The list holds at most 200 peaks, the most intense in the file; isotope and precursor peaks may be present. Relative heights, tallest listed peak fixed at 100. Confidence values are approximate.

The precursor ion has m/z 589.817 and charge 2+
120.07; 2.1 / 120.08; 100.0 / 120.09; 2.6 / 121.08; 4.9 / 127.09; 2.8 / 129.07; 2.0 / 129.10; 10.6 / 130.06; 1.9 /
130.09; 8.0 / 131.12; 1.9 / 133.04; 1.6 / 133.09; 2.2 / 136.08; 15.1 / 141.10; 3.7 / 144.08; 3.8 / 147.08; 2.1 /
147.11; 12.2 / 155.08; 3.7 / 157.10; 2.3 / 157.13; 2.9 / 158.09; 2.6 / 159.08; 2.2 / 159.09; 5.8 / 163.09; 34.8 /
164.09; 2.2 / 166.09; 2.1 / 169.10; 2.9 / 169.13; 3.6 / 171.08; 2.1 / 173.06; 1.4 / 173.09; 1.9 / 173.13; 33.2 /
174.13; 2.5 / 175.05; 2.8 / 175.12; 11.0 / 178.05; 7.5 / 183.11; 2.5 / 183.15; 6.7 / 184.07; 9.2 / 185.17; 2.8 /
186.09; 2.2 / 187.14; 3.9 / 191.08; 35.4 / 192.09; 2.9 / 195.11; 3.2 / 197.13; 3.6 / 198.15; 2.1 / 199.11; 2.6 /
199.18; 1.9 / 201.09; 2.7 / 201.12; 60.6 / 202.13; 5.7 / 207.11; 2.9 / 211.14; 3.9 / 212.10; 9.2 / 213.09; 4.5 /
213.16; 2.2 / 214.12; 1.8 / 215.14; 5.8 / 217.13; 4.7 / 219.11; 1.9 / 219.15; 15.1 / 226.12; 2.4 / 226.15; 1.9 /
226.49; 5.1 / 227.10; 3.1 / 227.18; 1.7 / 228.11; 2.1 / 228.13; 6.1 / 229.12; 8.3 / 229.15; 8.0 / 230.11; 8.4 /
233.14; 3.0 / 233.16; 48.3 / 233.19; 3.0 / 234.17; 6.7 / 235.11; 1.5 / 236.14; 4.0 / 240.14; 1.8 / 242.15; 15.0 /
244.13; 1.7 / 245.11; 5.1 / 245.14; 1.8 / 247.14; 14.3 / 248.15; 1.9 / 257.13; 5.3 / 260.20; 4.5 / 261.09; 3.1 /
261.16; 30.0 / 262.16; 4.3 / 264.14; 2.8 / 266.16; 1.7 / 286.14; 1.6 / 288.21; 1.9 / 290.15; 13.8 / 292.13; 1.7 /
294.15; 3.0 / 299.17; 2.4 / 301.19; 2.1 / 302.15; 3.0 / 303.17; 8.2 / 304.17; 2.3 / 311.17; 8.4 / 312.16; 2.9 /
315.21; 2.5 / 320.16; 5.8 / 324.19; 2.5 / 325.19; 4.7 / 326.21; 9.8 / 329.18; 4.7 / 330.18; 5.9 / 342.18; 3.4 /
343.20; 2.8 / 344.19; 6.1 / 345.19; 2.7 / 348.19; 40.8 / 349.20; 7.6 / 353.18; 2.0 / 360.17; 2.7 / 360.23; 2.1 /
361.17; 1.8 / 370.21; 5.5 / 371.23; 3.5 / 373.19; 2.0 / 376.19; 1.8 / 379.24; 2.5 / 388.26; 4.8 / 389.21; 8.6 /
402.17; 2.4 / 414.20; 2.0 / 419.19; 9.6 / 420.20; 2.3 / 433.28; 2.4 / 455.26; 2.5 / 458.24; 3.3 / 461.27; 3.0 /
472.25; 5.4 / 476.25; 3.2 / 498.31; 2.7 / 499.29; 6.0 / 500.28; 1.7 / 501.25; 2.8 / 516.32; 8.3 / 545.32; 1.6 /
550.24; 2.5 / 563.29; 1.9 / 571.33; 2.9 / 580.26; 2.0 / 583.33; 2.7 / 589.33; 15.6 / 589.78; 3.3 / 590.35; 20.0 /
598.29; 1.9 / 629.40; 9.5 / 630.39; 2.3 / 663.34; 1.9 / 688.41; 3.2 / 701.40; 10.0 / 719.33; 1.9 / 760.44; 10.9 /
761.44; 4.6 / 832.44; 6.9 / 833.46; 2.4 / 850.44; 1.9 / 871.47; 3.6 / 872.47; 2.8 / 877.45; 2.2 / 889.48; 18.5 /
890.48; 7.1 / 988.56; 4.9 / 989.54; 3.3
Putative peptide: [+43.0058]-FVEMIQQIK (0.90)
Molecular formula: C53H87N13O15S
Intensity explained: 31%
Backbone bonds with an ion: 8 of 8
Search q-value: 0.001
Neutral mass: 1177.619 Da
Order not shown by the fragments: none
Ions assigned: 120.08 is immonium F, 121.08 is immonium F 13C, 129.10 is y1-H2O+, 130.09 is y1-NH3+, 147.11 is y1+, 163.09 is a1+, 164.09 is a1+ 13C, 191.08 is b1+, 192.09 is b1+ 13C, 260.20 is y2+, 290.15 is b2+, 315.21 is y5++, 370.21 is int IQQ, 371.23 is y3-NH3+, 388.26 is y3+, 419.19 is b3+, 420.20 is b3+ 13C, 498.31 is y4-H2O+, 499.29 is y4-NH3+, 501.25 is int MIQQ, 516.32 is y4+, 550.24 is b4+, 629.40 is y5+, 760.44 is y6+, 761.44 is y6+ 13C, 871.47 is y7-H2O+, 872.47 is y7-NH3+, 889.48 is y7+, 890.48 is y7+ 13C, 988.56 is y8+

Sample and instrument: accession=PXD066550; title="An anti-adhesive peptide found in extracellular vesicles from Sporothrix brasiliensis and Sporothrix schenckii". The sample material stems from Sporothrix sp. Digestion protease: trypsin. Spectra from Orbitrap Exploris 480, fragmentation method HCD.